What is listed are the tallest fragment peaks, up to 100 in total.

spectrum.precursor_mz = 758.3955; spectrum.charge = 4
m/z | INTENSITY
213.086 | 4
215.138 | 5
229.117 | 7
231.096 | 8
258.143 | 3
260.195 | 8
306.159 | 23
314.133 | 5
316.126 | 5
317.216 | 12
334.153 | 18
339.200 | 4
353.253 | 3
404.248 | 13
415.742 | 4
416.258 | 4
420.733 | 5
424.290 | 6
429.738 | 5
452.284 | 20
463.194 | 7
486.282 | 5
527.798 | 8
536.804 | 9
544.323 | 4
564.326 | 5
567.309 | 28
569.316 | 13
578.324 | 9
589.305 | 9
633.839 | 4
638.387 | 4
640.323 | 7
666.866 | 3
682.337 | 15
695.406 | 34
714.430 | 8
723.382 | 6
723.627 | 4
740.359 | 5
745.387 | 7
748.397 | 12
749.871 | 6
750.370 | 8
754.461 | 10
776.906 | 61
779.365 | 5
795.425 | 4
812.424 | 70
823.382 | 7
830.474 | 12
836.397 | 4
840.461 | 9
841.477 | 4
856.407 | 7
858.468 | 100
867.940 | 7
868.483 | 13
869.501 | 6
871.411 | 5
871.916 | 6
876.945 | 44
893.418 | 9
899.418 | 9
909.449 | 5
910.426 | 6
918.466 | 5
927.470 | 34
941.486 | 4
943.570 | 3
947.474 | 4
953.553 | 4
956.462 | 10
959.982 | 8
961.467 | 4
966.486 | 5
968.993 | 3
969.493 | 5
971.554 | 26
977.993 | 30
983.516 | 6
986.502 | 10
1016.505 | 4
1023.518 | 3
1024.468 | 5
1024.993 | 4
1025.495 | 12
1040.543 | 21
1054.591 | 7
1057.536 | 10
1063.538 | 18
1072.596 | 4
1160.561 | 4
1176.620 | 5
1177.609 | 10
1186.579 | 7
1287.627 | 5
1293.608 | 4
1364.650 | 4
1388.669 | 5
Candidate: [Carbamidomethyl]-IAM[Oxidation]LAVAGYLTTEAGYRLPGNIDYSGLK
Certainty: 0.50
Precursor neutral mass: 3029.553 Da
Assignments:
- 258.143: SGL internal
- 260.195: y2
- 317.216: y3
- 404.248: y4
- 567.309: y5
- 666.866: y12++
- 682.337: y6
- 748.397: y13++
- 776.906: y14++
- 795.425: y7
- 812.424: y15++
- 867.940: y16-H2O++
- 876.945: y16++
- 918.466: y17-H2O++
- 927.470: y17++
- 966.486: y9
- 968.993: y18-H2O++
- 969.493: y18-H2O++ iso1
- 977.993: y18++
- 1063.538: y10
- 1176.620: y11

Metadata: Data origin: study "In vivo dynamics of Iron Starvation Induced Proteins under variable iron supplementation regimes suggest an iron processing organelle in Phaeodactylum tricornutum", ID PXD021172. Sample organism: Phaeodactylum tricornutum. Experimental condition: material: cells. Protein cleavage by trypsin. What were the spectra measured on? Q Exactive Plus.